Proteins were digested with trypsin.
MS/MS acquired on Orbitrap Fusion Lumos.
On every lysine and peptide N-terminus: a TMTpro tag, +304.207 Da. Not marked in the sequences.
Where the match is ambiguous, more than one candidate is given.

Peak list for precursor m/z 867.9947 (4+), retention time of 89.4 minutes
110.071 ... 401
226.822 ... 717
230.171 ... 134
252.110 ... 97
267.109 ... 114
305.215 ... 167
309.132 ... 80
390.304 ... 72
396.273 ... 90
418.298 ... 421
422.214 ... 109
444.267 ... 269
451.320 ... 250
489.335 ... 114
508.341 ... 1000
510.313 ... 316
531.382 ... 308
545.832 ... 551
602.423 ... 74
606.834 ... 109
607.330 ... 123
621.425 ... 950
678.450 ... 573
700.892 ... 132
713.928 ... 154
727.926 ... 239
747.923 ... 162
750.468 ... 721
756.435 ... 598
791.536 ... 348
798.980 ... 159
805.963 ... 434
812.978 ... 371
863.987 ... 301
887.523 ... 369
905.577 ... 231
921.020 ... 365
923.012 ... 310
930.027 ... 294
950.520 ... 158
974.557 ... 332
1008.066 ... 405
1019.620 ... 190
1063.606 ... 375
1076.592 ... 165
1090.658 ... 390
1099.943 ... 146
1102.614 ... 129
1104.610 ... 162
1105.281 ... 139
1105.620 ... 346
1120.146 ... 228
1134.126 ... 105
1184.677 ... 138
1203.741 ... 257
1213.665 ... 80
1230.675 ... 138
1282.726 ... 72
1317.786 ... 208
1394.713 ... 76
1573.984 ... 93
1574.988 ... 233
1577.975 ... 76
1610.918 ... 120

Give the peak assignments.
508.341 y2, 621.425 y3, 750.468 y4, 756.435 b11++, 678.450 b3, 805.963 y12++, 418.298 b1, 1008.066 y16++, 110.071 imm. H, 1090.658 b7, 1063.606 b17++, 812.978 b12++, 887.523 y5, 921.020 b14-H2O++, 791.536 b4, 974.557 y6, 923.012 y14++, 531.382 b2, 930.027 b14++, 444.267 y5++, 1203.741 b8, 451.320 y1, 727.926 b10++, 905.577 b5, 1120.146 b18++, 1317.786 b9, 1019.620 b6, 305.215 intact tag, 1076.592 y17++, 747.923 b11-NH3++, 1230.675 y8, 700.892 y10++, 1102.614 y7, 607.330 y8-NH3++, 1610.918 y12, 267.109 HE internal, 606.834 y8-H2O++, 422.214 INHG internal, 252.110 NH internal, 309.132 NHG internal, 1282.726 b21-H2O++, 390.304 a1

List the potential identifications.
ILFLNNAINHGIFSPLGIQQSHELGK
P(correct): 0.99
Runners-up: none

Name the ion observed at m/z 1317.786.
That peak, m/z 1317.786, is b9: the first 9 residues (ILFLNNAIN), charge 1+.

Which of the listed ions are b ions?
b1, b2, b3, b4, b5, b6, b7, b8, b9, b10, b11, b12, b14, b17 and b18.